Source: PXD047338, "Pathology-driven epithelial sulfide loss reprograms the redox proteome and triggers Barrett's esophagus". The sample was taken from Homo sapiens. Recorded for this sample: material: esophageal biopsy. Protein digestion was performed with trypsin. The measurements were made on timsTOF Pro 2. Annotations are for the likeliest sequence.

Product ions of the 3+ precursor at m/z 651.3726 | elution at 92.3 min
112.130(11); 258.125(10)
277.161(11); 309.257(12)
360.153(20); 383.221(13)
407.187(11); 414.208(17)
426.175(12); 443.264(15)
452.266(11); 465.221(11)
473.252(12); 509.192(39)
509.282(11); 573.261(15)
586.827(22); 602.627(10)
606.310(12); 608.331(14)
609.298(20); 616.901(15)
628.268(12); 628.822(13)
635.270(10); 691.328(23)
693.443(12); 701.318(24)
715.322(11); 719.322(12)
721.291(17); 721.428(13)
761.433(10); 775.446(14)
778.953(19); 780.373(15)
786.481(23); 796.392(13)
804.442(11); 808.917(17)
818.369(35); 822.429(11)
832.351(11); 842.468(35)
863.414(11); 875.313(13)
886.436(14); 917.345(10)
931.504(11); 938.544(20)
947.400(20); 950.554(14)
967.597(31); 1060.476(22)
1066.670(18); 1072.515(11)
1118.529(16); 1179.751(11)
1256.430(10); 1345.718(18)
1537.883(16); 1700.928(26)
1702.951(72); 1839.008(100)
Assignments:
967.597  y8
1066.670  y9
1179.751  y10
721.428  y12++
1839.008  y15
414.208  b3
886.436  b7
804.442  b13++
950.554  y8-NH3
761.433  y13-NH3++
842.468  y14-H2O++
360.153  int PDF
First choice: IHYPDFLVQIQRPVVK, high
Theoretical neutral mass: 1951.1044 Da | Error: -4.3 ppm | Share of listed intensity explained: 25% | Bond coverage: 7 of 15 | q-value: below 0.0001 | Protein: Prominin-2 (PROM2, Q8N271) | Location: 617-632 | Species: Homo sapiens | Order not shown by the fragments: H2-Y3, D5-F6, Q9-P13, V14-K16